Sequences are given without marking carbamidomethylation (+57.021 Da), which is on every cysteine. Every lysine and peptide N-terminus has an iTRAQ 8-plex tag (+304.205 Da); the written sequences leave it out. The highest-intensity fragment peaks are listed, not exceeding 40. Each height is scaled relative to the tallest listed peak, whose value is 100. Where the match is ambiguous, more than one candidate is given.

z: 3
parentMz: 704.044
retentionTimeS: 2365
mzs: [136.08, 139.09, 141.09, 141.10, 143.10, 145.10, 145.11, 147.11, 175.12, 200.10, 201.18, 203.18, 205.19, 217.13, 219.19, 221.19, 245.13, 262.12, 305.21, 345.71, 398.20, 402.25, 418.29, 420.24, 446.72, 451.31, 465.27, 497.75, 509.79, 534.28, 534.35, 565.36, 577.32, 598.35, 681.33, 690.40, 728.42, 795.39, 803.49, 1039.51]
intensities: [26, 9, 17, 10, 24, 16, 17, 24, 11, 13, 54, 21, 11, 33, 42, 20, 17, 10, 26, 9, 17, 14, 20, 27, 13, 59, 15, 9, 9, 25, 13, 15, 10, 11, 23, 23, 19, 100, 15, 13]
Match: DNFNPFVINFM[Oxidation]K
Posterior probability: 0.99
PTMs: oxidation on M11 | Calculated mass: 2109.1179 Da | Matched intensity: 32% | Species: Microcystis aeruginosa
Peaks accounted for: tag ion at 305.21, b1 at 420.24, y1 at 451.31, b2 at 534.28, y2-CH4SO at 534.35, y2 at 598.35, b4 at 795.39, b6 at 1039.51

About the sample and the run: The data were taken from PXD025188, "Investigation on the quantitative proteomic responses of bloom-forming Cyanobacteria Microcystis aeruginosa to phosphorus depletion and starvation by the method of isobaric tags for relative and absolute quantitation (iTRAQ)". The sample was sourced from Microcystis aeruginosa. Proteins were subjected to digestion with trypsin. Fragment spectra were generated by HCD and measured on Q Exactive HF.